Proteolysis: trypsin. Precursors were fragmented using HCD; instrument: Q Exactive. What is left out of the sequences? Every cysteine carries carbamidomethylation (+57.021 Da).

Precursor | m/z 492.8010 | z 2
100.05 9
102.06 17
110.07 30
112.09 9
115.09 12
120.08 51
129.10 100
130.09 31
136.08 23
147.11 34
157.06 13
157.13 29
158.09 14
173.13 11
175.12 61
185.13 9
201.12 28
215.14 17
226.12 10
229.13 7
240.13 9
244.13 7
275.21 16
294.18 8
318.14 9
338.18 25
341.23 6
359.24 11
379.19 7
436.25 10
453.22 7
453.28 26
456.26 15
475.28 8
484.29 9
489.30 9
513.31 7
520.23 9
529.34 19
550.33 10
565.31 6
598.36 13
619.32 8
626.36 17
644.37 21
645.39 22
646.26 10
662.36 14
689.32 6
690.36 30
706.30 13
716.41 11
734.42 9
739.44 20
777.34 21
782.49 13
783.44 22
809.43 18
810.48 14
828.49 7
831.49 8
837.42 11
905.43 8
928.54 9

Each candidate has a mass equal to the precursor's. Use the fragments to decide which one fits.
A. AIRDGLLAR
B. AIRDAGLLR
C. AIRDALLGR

A, i.e. AIRDGLLAR. Count the b and y ions that match: 10 for A, 7 for B and 7 for C.

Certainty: 99%
Fragment matches:
  175.12 y1
  359.24 y3
  529.34 y5
  644.37 y6
  185.13 b2
  341.23 b3
  456.26 b4
  626.36 b6
  739.44 b7
  810.48 b8
  158.09 y1-NH3
  229.13 y2-NH3
  783.44 y7-NH3
  157.13 a2
  782.49 a8
  484.29 parent-NH3++
  112.09 imm. R-NH3